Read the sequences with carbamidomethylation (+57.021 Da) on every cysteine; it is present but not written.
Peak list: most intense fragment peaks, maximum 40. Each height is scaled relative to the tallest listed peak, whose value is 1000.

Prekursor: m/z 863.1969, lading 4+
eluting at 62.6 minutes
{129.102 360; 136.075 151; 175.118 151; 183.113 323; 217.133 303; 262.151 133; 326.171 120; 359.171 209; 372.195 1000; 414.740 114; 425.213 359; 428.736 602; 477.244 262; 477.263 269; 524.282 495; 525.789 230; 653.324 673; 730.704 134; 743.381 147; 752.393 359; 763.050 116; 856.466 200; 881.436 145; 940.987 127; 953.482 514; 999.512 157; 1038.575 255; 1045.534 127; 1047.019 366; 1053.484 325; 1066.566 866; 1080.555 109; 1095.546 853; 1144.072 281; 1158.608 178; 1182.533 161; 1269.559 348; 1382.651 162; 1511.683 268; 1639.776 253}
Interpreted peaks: 175.118 y1, 262.151 y2, 425.213 y3, 524.282 y4, 653.324 y5, 752.393 y6, 881.436 y7, 1053.484 y9, 1182.533 y10, 1269.559 y11, 1382.651 y12, 1511.683 y13, 1639.776 y14, 940.987 y16^2, 1047.019 y18^2, 1095.546 y19^2, 730.704 y19^3, 1144.072 y20^2, 763.050 y20^3, 1080.555 y28^3, 953.482 b8, 477.244 b8^2, 1066.566 b9, 183.113 a2, 1038.575 a9, 326.171 int(PDI), 359.171 int(PFN), 743.381 int(PFNEVR), 136.075 immonium Y
Rank 1: (-17.03)-QVPFNEVRLPPPPDIKKEISEGDEVEVYSR (99%)
Molecular formula: C155H241N39O50
Calculated mass: 3448.7514 Da
Precursor mass error: +2.0 ppm
Intensity explained: 71%
Backbone bonds with an ion: 20 of 29
Measured neutral mass: 3448.758 Da

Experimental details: Sample: Homo sapiens. Sample details: clinical group: histologically normal; time: fetal; material: ovary; extract: basic reversed-phase peptide fractionation; method: basic reversed-phase fractionation, LTQ Orbitrap Elite; fraction: 24. Digestion enzyme: trypsin. Fragmentation was done with HCD.